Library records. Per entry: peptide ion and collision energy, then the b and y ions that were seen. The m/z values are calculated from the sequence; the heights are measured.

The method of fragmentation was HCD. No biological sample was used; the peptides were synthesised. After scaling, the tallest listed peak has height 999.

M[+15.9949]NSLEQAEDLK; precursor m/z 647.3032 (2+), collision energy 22
(147.1128 244) = y1
(260.1969 434) = y2
(262.0856 999) = b2
(349.1176 436) = b3
(375.2238 302) = y3
(462.2017 201) = b4
(473.2480 11) = y8(2+)
(504.2664 258) = y4
(516.7640 18) = y9(2+)
(573.7855 12) = y10(2+)
(575.3035 454) = y5
(591.2443 270) = b5
(703.3621 526) = y6
(719.3029 109) = b6
(790.3400 92) = b7
(832.4047 887) = y7
(919.3826 85) = b8
(945.4888 624) = y8
(1032.5208 749) = y9
(1034.4095 181) = b9
(1146.5637 134) = y10

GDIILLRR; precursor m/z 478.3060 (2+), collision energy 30
(173.0557 16) = b2
(175.1190 225) = y1
(279.1977 32) = y4(2+)
(286.1397 151) = b3
(331.2201 15) = y2
(335.7398 70) = y5(2+)
(392.2818 999) = y6(2+)
(399.2238 61) = b4
(444.3041 47) = y3
(449.7953 18) = y7(2+)
(512.3079 22) = b5
(557.3882 88) = y4
(625.3920 3) = b6
(670.4722 44) = y5
(781.4930 81) = b7

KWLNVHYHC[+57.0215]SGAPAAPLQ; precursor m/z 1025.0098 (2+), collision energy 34
(147.0764 622) = y1
(260.1605 361) = y2
(315.1815 25) = b2
(357.2133 999) = y3
(428.2504 249) = y4
(542.3085 20) = b4
(596.3402 172) = y6
(619.7980 32) = b9(2+)
(641.3770 72) = b5
(667.3774 31) = y7
(691.8248 192) = b11(2+)
(704.8250 70) = y13(2+)
(727.3433 427) = b12(2+)
(775.8697 111) = b13(2+)
(778.4359 145) = b6
(811.3806 171) = y15(2+)
(811.3882 171) = b14(2+)
(846.9068 134) = b15(2+)
(895.4332 24) = b16(2+)
(941.4992 167) = b7
(951.9752 24) = b17(2+)
(1078.5581 115) = b8
(1238.5887 28) = b9
(1325.6207 45) = b10
(1382.6422 41) = b11
(1408.6427 37) = y13
(1453.6793 121) = b12